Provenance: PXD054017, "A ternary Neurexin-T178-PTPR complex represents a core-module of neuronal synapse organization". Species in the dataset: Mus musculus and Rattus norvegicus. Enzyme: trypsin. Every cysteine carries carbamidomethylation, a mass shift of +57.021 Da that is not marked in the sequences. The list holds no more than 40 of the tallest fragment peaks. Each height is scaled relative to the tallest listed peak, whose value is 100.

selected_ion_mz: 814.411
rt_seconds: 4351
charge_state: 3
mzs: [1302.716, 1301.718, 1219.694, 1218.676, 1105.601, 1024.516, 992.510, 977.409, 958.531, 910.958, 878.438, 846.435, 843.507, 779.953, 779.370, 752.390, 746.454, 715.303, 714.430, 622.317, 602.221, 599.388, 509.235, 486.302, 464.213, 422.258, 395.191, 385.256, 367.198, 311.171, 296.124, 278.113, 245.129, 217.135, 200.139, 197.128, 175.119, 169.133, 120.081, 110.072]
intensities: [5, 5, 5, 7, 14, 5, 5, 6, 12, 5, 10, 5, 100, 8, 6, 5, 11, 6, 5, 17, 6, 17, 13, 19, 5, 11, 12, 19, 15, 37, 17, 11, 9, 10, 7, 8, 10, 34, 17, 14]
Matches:
1) [Gln->pyro-Glu]-QSPVNIETSHM[Oxidation]IFDPFLTPLR | 99%
Modified residues: cyclisation to pyroglutamate on the N-terminus and oxidation on M11
Elemental formula: C111H169N27O33S
Matched intensity: 83%
Bond coverage: 13 of 20
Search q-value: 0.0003
Observed mass: 2440.211 Da
Interpreted peaks:
ion	m/z
y1	175.119
y3	385.256
y4	486.302
y5	599.388
y6	746.454
y7	843.507
y7²⁺	422.258
y8	958.531
y9	1105.601
y10	1218.676
b3	296.124
b4	395.191
b5	509.235
b6	622.317
y11-CH4SO	1301.718
b3-H2O	278.113
a4	367.198
internal PV-CO	169.133
internal PV	197.128
internal PF-CO	217.135
internal PF	245.129
internal PVN	311.171
immonium H	110.072
immonium F	120.081
y11-CH4SO+i	1302.716